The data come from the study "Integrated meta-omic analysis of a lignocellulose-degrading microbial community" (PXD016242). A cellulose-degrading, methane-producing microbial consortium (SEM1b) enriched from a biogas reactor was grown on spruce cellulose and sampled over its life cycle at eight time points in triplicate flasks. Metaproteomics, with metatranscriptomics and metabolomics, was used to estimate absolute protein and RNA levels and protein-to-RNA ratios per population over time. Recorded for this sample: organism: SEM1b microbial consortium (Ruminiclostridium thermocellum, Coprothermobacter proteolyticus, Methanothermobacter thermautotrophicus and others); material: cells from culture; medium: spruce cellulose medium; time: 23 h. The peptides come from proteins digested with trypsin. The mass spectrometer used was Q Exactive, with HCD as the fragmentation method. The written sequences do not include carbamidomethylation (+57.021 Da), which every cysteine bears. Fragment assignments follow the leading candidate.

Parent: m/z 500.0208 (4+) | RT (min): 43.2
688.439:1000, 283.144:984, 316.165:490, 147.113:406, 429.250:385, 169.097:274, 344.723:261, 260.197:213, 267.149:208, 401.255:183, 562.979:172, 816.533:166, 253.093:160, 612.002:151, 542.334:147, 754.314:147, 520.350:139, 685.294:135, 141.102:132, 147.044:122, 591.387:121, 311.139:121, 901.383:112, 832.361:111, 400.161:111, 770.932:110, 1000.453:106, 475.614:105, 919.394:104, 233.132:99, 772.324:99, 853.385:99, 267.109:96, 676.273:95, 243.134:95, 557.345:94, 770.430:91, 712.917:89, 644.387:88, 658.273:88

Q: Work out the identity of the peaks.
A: 147.113 is y1 | 260.197 is y2 | 520.350 is y4 | 591.387 is y5 | 688.439 is y6 | 344.723 is y6 2+ | 816.533 is y7 | 644.387 is y12 2+ | 712.917 is y13 2+ | 475.614 is y13 3+ | 770.430 is y14 2+ | 562.979 is y15 3+ | 612.002 is y16 3+ | 311.139 is b2 | 283.144 is a2 | 141.102 is int PA-CO | 169.097 is int PA | 253.093 is int DH | 267.109 is int HE | 316.165 is int PAF | 400.161 is int FDH | 429.250 is int PAFL | 542.334 is int PAFLL | 770.932 is y14 2+ 13C

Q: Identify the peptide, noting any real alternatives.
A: YFFDHEGVSVKPAFLLK - 99%

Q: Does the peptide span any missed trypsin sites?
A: Count: 0.

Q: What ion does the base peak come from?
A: The ion y6 gives the peak at m/z 688.439; it corresponds to the last 6 residues (PAFLLK), charge 1+.

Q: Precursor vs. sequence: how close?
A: Referenced to the computed m/z of 500.0187, the error is +4.1 ppm.

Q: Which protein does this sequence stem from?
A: TldD/PmbA family (COPRO5265_1275, B5Y9Y1, Coprothermobacter proteolyticus), residues 277 to 293.